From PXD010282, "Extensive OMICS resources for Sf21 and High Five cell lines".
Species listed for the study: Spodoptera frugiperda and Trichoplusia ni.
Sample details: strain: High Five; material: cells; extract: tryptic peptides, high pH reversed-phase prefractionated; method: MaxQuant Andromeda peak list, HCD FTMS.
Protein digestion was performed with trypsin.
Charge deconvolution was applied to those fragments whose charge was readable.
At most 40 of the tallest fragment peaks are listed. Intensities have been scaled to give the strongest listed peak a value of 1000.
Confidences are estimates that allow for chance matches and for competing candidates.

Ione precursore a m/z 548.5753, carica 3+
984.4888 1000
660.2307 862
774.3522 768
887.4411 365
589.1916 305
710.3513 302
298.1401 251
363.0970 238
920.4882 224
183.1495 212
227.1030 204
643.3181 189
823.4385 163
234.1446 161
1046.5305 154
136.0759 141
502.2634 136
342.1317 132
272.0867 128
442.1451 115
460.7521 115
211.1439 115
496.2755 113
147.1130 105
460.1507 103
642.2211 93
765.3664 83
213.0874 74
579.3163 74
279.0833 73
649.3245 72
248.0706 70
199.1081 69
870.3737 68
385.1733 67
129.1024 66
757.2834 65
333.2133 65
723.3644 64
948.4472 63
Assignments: 147.1130 -> y1 +K; 234.1446 -> y2 +S; 333.2133 -> y3 +V; 496.2755 -> y4 +Y; 643.3181 -> y5 +M[+15.9949]; 774.3522 -> y6 +M; 887.4411 -> y7 +L; 984.4888 -> y8 +P; 248.0706 -> b2 +SC[+57.0215]; 363.0970 -> b3 +D; 460.1507 -> b4 +P; 589.1916 -> b5 +E; 660.2307 -> b6 +A; 757.2834 -> b7 +P; 870.3737 -> b8 +L; 129.1024 -> y1-H2O; 579.3163 -> y5-CH4SO; 710.3513 -> y6-CH4SO; 823.4385 -> y7-CH4SO; 920.4882 -> y8-CH4SO; 642.2211 -> b6-H2O; 183.1495 -> int PL-CO; 199.1081 -> int PE-CO; 211.1439 -> int PL; 213.0874 -> int DP; 227.1030 -> int PE; 279.0833 -> int MM[+15.9949]; 298.1401 -> int PEA; 342.1317 -> int DPE; 442.1451 -> int MM[+15.9949]Y; 136.0759 -> immonium Y
Peptide: SC[+57.0215]DPEAPLMM[+15.9949]YVSK
Est. probability: 98%
Competing matches: -
PTMs: carbamidomethylation on C2 and oxidation on M10 | Molecular formula: C69H110N16O24S3 | Matched intensity: 89% | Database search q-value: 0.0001 | Residues the ladder does not order: S1-C2